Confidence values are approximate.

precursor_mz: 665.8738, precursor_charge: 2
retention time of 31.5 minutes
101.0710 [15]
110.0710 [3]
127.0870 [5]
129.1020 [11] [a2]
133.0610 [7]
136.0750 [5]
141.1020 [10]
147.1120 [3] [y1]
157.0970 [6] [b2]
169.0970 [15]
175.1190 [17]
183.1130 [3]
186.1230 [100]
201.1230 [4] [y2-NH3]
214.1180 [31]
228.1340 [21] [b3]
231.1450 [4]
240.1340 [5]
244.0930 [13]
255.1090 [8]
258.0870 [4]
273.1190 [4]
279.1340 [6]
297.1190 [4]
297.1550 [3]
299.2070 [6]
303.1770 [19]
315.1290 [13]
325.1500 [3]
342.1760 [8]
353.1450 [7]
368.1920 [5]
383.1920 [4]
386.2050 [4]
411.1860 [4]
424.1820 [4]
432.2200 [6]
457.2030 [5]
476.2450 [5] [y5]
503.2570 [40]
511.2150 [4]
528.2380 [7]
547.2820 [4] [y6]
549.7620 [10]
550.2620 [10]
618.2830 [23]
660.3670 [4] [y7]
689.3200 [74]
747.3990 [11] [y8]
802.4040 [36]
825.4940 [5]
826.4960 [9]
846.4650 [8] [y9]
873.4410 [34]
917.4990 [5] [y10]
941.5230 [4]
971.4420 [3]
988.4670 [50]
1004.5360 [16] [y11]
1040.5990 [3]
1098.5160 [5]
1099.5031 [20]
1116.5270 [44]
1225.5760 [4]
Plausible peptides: {"VGAVSAVSLAGNSAK": "90%"}
Theoretical neutral mass: 1329.7252 Da | Precursor error: +5.9 ppm | Intensity explained: 12% | Bonds covered: 10 of 14 | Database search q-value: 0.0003 | Taxon: Mycobacterium tuberculosis | Neutral mass: 1329.733 Da
Probably mixed in: NVQDAIADAEQR/2 at m/z 665.32, with 175.1190: y1, 214.1180: b2, 303.1770: y2, 342.1760: b3, 432.2200: y3, 457.2030: b4, 503.2570: y4, 528.2380: b5, 618.2830: y5, 689.3200: y6, 802.4040: y7, 873.4410: y8, 988.4670: y9, 1116.5270: y10

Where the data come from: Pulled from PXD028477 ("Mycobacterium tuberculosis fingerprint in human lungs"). The study covers Homo sapiens and Mycobacterium tuberculosis H37Rv. Sample details: material: exhaled breath condensate; extract: total protein, trypsin digest. Proteins were proteolysed with trypsin. Instrument used: Q Exactive HF-X.